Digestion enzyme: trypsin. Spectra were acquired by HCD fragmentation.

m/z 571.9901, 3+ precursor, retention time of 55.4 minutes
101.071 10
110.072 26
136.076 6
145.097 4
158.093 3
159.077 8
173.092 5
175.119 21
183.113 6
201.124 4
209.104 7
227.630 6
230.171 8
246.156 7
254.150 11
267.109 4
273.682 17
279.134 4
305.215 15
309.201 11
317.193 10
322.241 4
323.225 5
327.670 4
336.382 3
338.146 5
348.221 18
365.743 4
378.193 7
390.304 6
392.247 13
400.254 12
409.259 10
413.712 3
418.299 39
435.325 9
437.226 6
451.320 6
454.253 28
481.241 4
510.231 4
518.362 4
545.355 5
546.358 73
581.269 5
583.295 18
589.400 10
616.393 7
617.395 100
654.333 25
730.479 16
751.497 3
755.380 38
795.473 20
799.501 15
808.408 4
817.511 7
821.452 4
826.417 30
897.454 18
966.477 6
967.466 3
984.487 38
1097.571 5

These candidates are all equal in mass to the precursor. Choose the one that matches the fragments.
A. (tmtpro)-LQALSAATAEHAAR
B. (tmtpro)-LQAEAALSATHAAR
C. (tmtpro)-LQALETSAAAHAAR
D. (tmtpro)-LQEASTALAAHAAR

Option A. Count the b and y ions that match: 20 for A, 9 for B, 11 for C and 7 for D.

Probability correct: 99%
Annotation:
  617.395 b3
  546.358 b2
  418.299 b1
  984.487 y10
  755.380 y7
  826.417 y8
  454.253 y4
  110.072 H immonium
  654.333 y6
  175.119 y1
  897.454 y9
  583.295 y5
  730.479 b4
  799.501 b5-H2O
  305.215 cleaved tag
  317.193 y3
  101.071 Q immonium
  589.400 a3
  159.077 int SA
  817.511 b5
  378.193 y7++
  209.104 int HA
  246.156 y2
  227.630 y4++
  966.477 y10-H2O
  390.304 a1
  183.113 int LS-H2O
  437.226 y4-NH3
  173.092 int AT
  338.146 int AEH
  1097.571 y11
  327.670 y6++
  518.362 a2
  201.124 int LS
  808.408 y8-H2O
  145.097 int AT-CO
  267.109 int EH
  967.466 y10-NH3
  413.712 y8++
  158.093 y1-NH3